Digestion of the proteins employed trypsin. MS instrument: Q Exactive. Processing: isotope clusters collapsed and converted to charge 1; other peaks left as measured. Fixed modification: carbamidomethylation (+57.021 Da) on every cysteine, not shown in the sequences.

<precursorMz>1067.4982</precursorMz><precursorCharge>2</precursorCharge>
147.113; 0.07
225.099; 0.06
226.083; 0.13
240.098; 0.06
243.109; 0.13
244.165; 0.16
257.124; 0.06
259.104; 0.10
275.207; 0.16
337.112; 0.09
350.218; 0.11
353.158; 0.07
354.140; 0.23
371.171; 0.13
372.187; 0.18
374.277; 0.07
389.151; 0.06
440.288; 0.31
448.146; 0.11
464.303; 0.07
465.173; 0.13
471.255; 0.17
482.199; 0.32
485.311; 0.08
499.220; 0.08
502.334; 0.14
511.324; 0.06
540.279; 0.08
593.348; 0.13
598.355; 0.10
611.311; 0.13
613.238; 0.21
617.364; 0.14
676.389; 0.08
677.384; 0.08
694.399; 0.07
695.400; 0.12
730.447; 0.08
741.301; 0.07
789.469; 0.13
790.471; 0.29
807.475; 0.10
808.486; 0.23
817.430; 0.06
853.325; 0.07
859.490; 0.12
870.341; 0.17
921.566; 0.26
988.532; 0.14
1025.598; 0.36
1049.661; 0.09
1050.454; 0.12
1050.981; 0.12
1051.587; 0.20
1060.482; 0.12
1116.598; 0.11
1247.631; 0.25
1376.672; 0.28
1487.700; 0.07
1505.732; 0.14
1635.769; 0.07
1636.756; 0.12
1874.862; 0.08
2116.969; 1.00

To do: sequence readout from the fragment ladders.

Precursor: m/z 1067.4982; charge: 2+; neutral mass: 2132.982 Da.

y series (read from the C-terminus; start 19.018, water plus a proton):
y1 147.113: +128.095 = K
y2 275.207: +128.094 = K
y3 374.277: +99.070 = V
y4 502.334: +128.057 = Q
y5 617.364: +115.030 = D
y6 730.447: +113.083 = L/I
y7 859.490: +129.043 = E
y8 988.532: +129.042 = E
y9 1116.598: +128.066 = Q
y10 1247.631: +131.033 = M
y11 1376.672: +129.041 = E
y13 1635.769: +259.097 = a gap (could be C(+57.02) + V, or M + Q, in either order)
Last y ion to MH+: 498.22 = unidentified residues

b-ion ladder, read starting at the N-terminus, from a single proton (1.007):
b2 243.109: +242.102 = a gap (could be N + Q, in either order)
b3 371.171: +128.062 = Q
b4 499.220: +128.049 = Q

Partial sequence: [gap 242.102]QQ[gap 259.097]EMQEELDQVKK. Read L as L or I.

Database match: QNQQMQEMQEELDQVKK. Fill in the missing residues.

242.102: QN, 242.102 by calculation
259.097: MQ, 259.099 by calculation
The whole peptide comes to 2132.983 Da, against 2132.982 measured.

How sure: firm
Annotated peaks: y1 147.11; y2 275.21; y3 374.28; y4 502.33; y5 617.36; y6 730.45; y7 859.49; y8 988.53; y9 1116.60; y10 1247.63; y11 1376.67; y13 1635.77; b2 243.11; b3 371.17; b4 499.22; y4-NH3 485.31; y12-NH3 1487.70; y15-NH3 1874.86; b2-H2O 225.10; b2-NH3 226.08; b3-H2O 353.16; b3-NH3 354.14; b4-NH3 482.20; b5-NH3 613.24; b6-NH3 741.30; b7-NH3 870.34; internal MQE 389.15; internal DQVK 471.26